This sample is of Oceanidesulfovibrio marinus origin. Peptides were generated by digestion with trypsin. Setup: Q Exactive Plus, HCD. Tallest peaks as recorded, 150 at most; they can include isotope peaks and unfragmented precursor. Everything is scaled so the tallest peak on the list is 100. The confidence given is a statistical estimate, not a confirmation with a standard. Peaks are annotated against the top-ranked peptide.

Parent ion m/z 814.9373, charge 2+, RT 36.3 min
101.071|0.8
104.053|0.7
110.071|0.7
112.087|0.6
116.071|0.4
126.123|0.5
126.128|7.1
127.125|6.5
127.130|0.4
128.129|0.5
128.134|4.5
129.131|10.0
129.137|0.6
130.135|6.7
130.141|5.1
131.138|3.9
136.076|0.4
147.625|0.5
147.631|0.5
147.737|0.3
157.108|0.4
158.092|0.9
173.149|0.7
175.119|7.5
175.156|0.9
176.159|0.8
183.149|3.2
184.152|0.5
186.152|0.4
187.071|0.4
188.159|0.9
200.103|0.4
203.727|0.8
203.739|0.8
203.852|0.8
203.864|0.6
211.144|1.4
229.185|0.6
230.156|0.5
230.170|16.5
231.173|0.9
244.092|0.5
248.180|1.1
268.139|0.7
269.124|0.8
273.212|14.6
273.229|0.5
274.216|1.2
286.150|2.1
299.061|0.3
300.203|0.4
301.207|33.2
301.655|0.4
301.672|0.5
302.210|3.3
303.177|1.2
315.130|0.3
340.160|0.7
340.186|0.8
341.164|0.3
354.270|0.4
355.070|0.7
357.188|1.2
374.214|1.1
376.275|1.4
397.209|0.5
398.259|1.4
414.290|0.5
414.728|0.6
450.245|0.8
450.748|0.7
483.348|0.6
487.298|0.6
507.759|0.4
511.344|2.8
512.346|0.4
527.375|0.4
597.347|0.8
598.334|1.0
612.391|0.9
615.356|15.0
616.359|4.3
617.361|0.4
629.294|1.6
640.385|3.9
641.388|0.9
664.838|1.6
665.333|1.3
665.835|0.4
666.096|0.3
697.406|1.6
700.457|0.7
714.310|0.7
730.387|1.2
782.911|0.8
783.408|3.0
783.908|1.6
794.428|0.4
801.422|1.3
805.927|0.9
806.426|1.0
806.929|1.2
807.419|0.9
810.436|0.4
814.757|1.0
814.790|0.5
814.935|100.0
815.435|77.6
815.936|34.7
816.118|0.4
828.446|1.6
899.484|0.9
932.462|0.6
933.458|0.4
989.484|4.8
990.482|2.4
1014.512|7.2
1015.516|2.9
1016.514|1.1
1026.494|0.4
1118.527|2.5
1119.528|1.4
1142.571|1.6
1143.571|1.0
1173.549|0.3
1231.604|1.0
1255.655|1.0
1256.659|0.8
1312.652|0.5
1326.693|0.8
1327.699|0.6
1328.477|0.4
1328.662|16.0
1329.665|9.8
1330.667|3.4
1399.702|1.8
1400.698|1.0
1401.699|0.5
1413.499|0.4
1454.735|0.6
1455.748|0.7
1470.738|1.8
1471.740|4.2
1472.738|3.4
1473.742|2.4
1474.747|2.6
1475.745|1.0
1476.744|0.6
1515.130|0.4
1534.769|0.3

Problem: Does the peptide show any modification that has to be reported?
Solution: The answer is yes: a TMT 6/10/11-plex tag on the N-terminus.

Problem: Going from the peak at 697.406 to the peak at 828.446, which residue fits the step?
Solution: Here the gap is 131.040, a match for methionine (M) with its residue mass of 131.040.

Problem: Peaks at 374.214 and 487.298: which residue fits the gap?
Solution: Observed difference: 113.084. Matching residue: leucine or isoleucine (L/I). Residue mass: 113.084.

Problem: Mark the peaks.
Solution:
- 175.119: y1 +R
- 303.177: y2 +Q
- 374.214: y3 +A
- 487.298: y4 +L
- 615.356: y5 +Q
- 730.387: y6 +D
- 801.422: y7 +A
- 932.462: y8 +M
- 989.484: y9 +G
- 1118.527: y10 +E
- 1231.604: y11 +I
- 1328.662: y12 +P
- 664.838: y12²⁺
- 301.207: b1 +[+229.1629]-A
- 398.259: b2 +P
- 511.344: b3 +I
- 640.385: b4 +E
- 697.406: b5 +G
- 828.446: b6 +M
- 899.484: b7 +A
- 1014.512: b8 +D
- 1142.571: b9 +Q
- 1255.655: b10 +L
- 1326.693: b11 +A
- 157.108: y1-H2O
- 158.092: y1-NH3
- 286.150: y2-NH3
- 357.188: y3-NH3
- 598.334: y5-NH3
- 783.408: y7-H2O
- 810.436: b6-H2O
- 273.212: a1
- 483.348: a3
- 612.391: a4
- 805.927: parent-H2O²⁺
- 806.426: parent-NH3²⁺
- 814.935: parent²⁺
- 183.149: int(PI-CO)
- 187.071: int(EG)
- 200.103: int(AQ)
- 211.144: int(PI)
- 244.092: int(DQ)
- 315.130: int(ADQ)
- 340.186: int(PIE)
- 397.209: int(PIEG)
- 101.071: imm. Q
- 104.053: imm. M
- 112.087: imm. R-NH3
- 230.170: whole tag
- 126.123: reporter ion
- 126.128: reporter ion
- 127.125: reporter ion
- 127.130: reporter ion
- 128.129: reporter ion
- 128.134: reporter ion
- 129.131: reporter ion
- 129.137: reporter ion
- 130.135: reporter ion
- 130.141: reporter ion
- 131.138: reporter ion
- 184.152: int(PI-CO)+i
- 231.173: whole tag+i
- 274.216: a1+i
- 302.210: b1+i
- 512.346: b3+i
- 616.359: y5+i
- 617.361: y5+2i
- 641.388: b4+i
- 806.929: parent-NH3²⁺+i
- 815.435: parent²⁺+i
- 815.936: parent²⁺+2i
- 933.458: y8+i
- 990.482: y9+i
- 1015.516: b8+i
- 1016.514: b8+2i
- 1119.528: y10+i
- 1143.571: b9+i
- 1256.659: b10+i
- 1327.699: b11+i
- 1329.665: y12+i
- 1330.667: y12+2i

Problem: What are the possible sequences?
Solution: [+229.1629]-APIEGMADQLAQR
Estimated probability: 0.99

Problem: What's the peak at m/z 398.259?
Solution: It is b2 at m/z 398.259: the first 2 residues (AP), charge 1+.

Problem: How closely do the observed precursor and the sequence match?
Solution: Since the calculated m/z is 814.9350, the error works out to +2.8 ppm.

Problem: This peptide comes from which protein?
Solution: P-type Zn(2+) transporter (DQK91_01210, A0A6P1ZMR0), residues 333 to 345; number of other genes with the same peptide: 1.

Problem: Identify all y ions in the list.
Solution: y1, y2, y3, y4, y5, y6, y7, y8, y9, y10, y11 and y12.